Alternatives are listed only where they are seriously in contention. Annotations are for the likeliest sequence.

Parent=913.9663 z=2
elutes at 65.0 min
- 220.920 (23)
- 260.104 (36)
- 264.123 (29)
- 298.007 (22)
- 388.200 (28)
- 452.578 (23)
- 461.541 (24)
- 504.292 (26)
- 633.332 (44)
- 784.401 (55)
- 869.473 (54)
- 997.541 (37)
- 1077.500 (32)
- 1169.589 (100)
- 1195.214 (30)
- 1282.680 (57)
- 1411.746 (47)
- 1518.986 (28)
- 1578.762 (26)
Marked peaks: y4 at 504.292, y5 +E at 633.332, y7 +HV at 869.473, y8 +K at 997.541, y10 +GD at 1169.589, y11 +I at 1282.680, y12 +E at 1411.746, y14++ +GV at 784.401, b2 +MQ at 260.104, y3-NH3 at 388.200, b10-H2O at 1077.500
Ranking:
- MQGVEIGDKHVEVMVR [99%]
Calculated monoisotopic mass: 1825.9179 Da
Precursor error: +0.1 ppm
Explained intensity: 72%
Protein: DNA-directed RNA polymerase subunit beta' (rpoC, A0ABM5M3F4)
Residues: 1057-1072
Organism: Bacillus atrophaeus
Residues the ladder does not order: M1-Q2, G3-V4, G7-D8, H10-V11, V13-R16

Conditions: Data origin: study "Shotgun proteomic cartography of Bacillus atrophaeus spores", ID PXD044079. Taxonomy: Bacillus atrophaeus ATCC 9372. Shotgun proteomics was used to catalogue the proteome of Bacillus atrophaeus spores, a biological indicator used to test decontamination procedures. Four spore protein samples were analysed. The sample: strain: ATCC 9372; material: spores; extract: SDS-PAGE single band, trypsin digest. Cleaved with trypsin. The spectra were recorded on Q Exactive HF.